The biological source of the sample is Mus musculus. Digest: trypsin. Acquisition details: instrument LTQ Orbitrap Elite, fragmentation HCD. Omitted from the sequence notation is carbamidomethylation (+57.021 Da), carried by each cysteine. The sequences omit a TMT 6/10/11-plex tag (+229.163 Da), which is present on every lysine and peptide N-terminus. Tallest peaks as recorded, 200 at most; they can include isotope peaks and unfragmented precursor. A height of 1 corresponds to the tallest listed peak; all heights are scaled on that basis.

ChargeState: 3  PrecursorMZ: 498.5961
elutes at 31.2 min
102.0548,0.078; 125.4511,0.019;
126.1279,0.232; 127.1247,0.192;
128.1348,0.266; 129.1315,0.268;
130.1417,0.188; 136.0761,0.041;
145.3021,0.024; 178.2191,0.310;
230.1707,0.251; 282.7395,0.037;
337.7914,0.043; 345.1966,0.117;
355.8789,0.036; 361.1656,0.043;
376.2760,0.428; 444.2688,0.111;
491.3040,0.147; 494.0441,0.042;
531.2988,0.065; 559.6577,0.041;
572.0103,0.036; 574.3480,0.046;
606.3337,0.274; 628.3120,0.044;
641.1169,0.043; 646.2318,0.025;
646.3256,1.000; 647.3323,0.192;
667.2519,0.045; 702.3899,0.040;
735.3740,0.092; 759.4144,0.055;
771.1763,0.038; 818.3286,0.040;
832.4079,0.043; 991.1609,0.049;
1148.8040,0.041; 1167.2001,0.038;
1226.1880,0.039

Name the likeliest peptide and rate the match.
DVSDIEDDK [0.99]

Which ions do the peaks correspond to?
  102.0548 imm. E
  126.1279 reporter ion
  127.1247 reporter ion
  128.1348 reporter ion
  129.1315 reporter ion
  130.1417 reporter ion
  230.1707 tag ion
  345.1966 b1
  376.2760 y1
  444.2688 b2
  491.3040 y2
  531.2988 b3
  606.3337 y3
  628.3120 b4-H2O
  646.3256 b4
  647.3323 b4 M+1
  735.3740 y4
  759.4144 b5

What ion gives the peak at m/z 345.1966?
m/z 345.1966 is identified as b1, representing the first residue (D), charge 1+.

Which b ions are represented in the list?
b1, b2, b3, b4 and b5.

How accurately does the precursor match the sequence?
The error is +0.1 ppm relative to the theoretical m/z of 498.5960.

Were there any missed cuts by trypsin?
Missed cleavages: none.